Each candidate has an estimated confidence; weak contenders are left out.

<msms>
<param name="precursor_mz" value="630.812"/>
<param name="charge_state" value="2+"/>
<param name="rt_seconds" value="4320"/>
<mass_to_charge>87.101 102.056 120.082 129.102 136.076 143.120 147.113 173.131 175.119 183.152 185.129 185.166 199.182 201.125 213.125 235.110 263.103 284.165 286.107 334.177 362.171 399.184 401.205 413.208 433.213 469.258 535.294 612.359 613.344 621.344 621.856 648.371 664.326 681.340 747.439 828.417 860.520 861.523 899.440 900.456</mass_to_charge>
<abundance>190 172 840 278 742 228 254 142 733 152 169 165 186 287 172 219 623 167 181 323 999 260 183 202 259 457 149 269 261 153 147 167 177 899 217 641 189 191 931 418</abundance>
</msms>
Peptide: (+27.99)-AYVAFPDFFR
Reliability: 0.90
Mods: formylation on the N-terminus
Chemical formula: C63H81N13O15
Calculated mass: 1259.5975 Da
Intensity explained: 57%
Order taken from the database: A1-Y2, P6-D7
Ions assigned: 175.12 = y1, 469.26 = y3, 681.34 = y5, 828.42 = y6, 899.44 = y7, 263.10 = b2, 362.17 = b3, 433.21 = b4, 235.11 = a2, 334.18 = a3, 120.08 = immonium F, 136.08 = immonium Y

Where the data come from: Sample organism: Homo sapiens. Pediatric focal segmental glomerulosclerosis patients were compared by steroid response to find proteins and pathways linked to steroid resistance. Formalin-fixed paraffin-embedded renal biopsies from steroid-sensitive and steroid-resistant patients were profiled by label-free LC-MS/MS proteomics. The sample: material: kidney biopsy, formalin-fixed paraffin-embedded; clinical group: focal segmental glomerulosclerosis (children). Digest: trypsin. Setup: Q Exactive HF, HCD.